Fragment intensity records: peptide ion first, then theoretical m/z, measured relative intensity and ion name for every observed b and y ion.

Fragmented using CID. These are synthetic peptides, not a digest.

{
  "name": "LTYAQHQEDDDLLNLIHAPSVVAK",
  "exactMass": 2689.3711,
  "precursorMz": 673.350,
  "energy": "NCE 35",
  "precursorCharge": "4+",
  "Mz": [208.647, 215.139, 218.150, 252.163, 270.161, 317.218, 336.208, 345.550, 357.682, 378.202, 383.564, 404.737, 416.287, 421.259, 449.239, 461.279, 486.233, 503.319, 517.821, 535.638, 543.746, 574.843, 577.298, 600.372, 601.260, 631.385, 658.773, 659.681, 687.927, 697.676, 705.367, 714.357, 715.315, 730.027, 745.440, 771.857, 792.061, 802.954, 808.468, 825.083, 842.416, 848.763, 860.467, 921.552, 924.989, 971.458, 1010.492, 1034.636, 1057.547, 1086.485, 1094.537, 1121.577, 1138.053, 1148.679, 1201.512, 1238.627, 1261.763, 1316.539],
  "height": [0.01, 0.15, 0.01, 0.01, 0.01, 0.02, 0.01, 0.01, 0.02, 0.01, 0.01, 0.06, 0.01, 0.02, 0.02, 0.01, 0.04, 0.01, 0.04, 0.03, 0.06, 0.18, 0.04, 0.10, 0.09, 0.25, 0.23, 0.14, 0.10, 0.03, 0.16, 0.02, 0.05, 0.02, 0.09, 0.54, 0.02, 0.18, 0.16, 0.01, 0.01, 0.02, 1.00, 0.03, 0.06, 0.01, 0.01, 0.01, 0.02, 0.02, 0.01, 0.01, 0.01, 0.01, 0.01, 0.01, 0.01, 0.01],
  "annotation": ["y4++", "b2", "y2", "y5++", "y8+++", "y3", "y7++", "y10+++", "b6++", "b3", "y11+++", "y8++", "y4", "y12+++", "b4", "y9++", "b8++", "y5", "y10++", "y15+++", "b9++", "y11++", "b5", "y6", "b10++", "y12++", "b11++", "y18+++", "y13++", "b18+++", "y19+++", "b6", "b12++", "b19+++", "y14++", "b13++", "b21+++", "y15++", "y8", "b22+++", "b7", "b23+++", "y16++", "y9", "y17++", "b8", "b17++", "y10", "y19++", "b9", "b19++", "y20++", "b20++", "y11", "b10", "y22++", "y12", "b11"]
}

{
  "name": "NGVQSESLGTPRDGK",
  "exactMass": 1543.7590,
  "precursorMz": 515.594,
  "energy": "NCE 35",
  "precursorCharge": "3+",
  "Mz": [147.113, 172.072, 204.134, 238.135, 271.140, 286.661, 319.161, 337.185, 365.696, 399.199, 422.238, 465.754, 475.262, 486.231, 530.275, 572.315, 573.791, 613.810, 615.273, 637.820, 671.323, 673.363, 687.355, 699.834, 702.305, 715.865, 730.384, 815.389, 843.468, 872.411, 930.500, 973.458, 1146.575],
  "height": [0.01, 0.03, 0.04, 0.01, 0.17, 0.01, 0.01, 0.04, 0.04, 0.02, 0.02, 0.07, 0.01, 0.01, 0.04, 0.02, 0.20, 0.01, 0.02, 1.00, 0.09, 0.01, 0.17, 0.01, 0.01, 0.09, 0.01, 0.01, 0.01, 0.01, 0.01, 0.01, 0.01],
  "annotation": ["y1", "b2", "y2", "y4++", "b3", "y5++", "y3", "y6++", "y7++", "b4", "y8++", "y9++", "y4", "b5", "y10++", "y5", "y11++", "b12++", "b6", "y12++", "b13++", "y6", "y13++", "b14++", "b7", "y14++", "y7", "b8", "y8", "b9", "y9", "b10", "y11"]
}

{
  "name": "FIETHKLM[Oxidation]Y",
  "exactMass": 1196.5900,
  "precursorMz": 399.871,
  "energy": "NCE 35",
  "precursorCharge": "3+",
  "Mz": [182.081, 261.160, 285.651, 314.658, 329.117, 378.706, 404.705, 435.248, 442.201, 469.226, 491.250, 508.765, 525.768, 570.296, 628.309, 707.354, 756.404, 808.402, 869.488, 937.445],
  "height": [0.07, 0.14, 0.01, 0.01, 0.02, 0.36, 0.16, 0.02, 0.02, 1.00, 0.01, 0.06, 0.88, 0.05, 0.01, 0.02, 0.01, 0.02, 0.01, 0.01],
  "annotation": ["y1", "b2", "y4++", "b5++", "y2", "b6++", "y6++", "b7++", "y3", "y7++", "b4", "b8++", "y8++", "y4", "b5", "y5", "b6", "y6", "b7", "y7"]
}

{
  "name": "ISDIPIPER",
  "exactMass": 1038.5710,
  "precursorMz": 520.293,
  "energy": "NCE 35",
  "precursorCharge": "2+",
  "Mz": [175.119, 201.123, 257.653, 304.162, 306.179, 316.150, 362.721, 401.214, 420.235, 429.234, 463.751, 514.298, 526.287, 611.351, 639.371, 724.435, 736.424, 839.462, 865.467, 926.494],
  "height": [0.01, 0.03, 0.01, 0.01, 0.01, 0.14, 0.01, 0.43, 0.01, 0.48, 0.01, 0.01, 0.01, 1.00, 0.07, 0.02, 0.01, 0.08, 0.01, 0.02],
  "annotation": ["y1", "b2", "y4++", "y2", "y5++", "b3", "y6++", "y3", "y7++", "b4", "y8++", "y4", "b5", "y5", "b6", "y6", "b7", "y7", "b8", "y8"]
}

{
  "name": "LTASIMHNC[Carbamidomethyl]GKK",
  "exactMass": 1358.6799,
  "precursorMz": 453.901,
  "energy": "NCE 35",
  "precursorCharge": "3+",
  "Mz": [147.113, 215.139, 246.634, 275.208, 286.176, 303.655, 332.229, 372.185, 373.208, 377.699, 434.721, 437.705, 492.260, 494.247, 514.736, 537.763, 543.247, 573.281, 607.294, 617.333, 623.805, 743.362, 754.392, 868.435, 874.402, 1085.487],
  "height": [0.01, 0.12, 0.01, 0.01, 0.01, 0.01, 0.01, 0.01, 0.01, 0.01, 0.01, 0.04, 0.01, 0.02, 0.01, 0.09, 0.01, 1.00, 0.06, 0.09, 0.33, 0.01, 0.01, 0.01, 0.01, 0.01],
  "annotation": ["y1", "b2", "y4++", "y2", "b3", "y5++", "y3", "y6++", "b4", "b7++", "b8++", "y7++", "y4", "y8++", "b9++", "y9++", "b10++", "y10++", "b11++", "b6", "y11++", "y6", "b7", "b8", "y7", "b10"]
}